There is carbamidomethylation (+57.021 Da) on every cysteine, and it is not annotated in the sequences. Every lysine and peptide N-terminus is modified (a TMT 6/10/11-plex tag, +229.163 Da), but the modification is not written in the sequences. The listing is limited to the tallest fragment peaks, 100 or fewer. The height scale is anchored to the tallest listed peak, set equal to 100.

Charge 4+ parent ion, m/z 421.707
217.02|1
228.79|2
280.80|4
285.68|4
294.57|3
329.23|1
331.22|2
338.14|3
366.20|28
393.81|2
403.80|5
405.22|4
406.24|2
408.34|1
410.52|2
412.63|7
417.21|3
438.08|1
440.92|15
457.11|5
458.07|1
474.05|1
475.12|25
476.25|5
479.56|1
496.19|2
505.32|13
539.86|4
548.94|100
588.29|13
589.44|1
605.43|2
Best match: GSTISEAECHHAR
Reliability: high, 90%
Formula: C65[13C]4H111N22[15N]O24S
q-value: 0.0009
Species: Mus musculus
Measured neutral mass: 1682.799 Da
Order not fixed by the main ion series: G1-T3, E8-R13
What each peak is: y3-NH3 or y9^3 = 366.20; b6-H2O^2 = 393.81; y6^2 = 405.22; y7^2 = 440.92; b3 = 475.12; b3 M+1 = 476.25; y8^2 = 505.32; y9^2 = 548.94; b4 = 588.29; b4 M+1 = 589.44

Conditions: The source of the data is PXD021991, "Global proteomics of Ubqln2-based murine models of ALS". Organisms in this study: Homo sapiens and Mus musculus. Experimental condition: material: hippocampus; tmt channels: Ubqln2 knockout and wild type littermates mixed; method: TMT10-plex SPS-MS3, Orbitrap Fusion; fraction: 6. The proteins underwent trypsin digestion. These are CID spectra. Fragments were measured at unit resolution, so match them within 0.5 m/z.